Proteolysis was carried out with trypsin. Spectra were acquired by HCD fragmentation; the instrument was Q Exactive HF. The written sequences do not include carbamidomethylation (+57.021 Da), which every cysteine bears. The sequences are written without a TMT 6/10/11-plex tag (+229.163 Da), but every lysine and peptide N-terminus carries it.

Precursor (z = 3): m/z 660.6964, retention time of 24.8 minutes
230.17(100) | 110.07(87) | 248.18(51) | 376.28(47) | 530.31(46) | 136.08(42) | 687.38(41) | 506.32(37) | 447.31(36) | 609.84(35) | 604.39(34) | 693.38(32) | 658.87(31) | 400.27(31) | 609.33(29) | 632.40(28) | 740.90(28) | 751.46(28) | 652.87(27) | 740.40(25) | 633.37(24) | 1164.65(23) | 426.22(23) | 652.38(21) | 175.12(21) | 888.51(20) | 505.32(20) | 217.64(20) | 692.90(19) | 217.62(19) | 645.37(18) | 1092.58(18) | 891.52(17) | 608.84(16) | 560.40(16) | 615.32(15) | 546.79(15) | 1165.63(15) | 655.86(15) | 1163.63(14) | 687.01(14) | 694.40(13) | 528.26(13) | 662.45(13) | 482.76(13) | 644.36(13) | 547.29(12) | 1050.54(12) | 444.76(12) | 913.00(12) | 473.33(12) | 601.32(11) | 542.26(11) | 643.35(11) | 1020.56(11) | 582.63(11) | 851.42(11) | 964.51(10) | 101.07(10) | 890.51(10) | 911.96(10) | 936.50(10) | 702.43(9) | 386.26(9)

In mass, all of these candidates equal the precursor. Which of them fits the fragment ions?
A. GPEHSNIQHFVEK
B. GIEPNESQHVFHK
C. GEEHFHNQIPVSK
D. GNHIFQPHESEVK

A, i.e. GPEHSNIQHFVEK. Compare the matched b and y ions: 13 for A, 2 for B, 1 for C and 2 for D.

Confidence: very high, 99%
Peak identities: 101.07 [Imm-Q], 110.07 [Imm-H], 230.17 [whole tag], 376.28 [y1], 426.22 [b6++], 444.76 [y5++], 482.76 [b7++], 505.32 [y2], 546.79 [b8++], 604.39 [y3], 615.32 [b9++], 751.46 [y4], 851.42 [b6], 888.51 [y5], 964.51 [b7], 1092.58 [b8]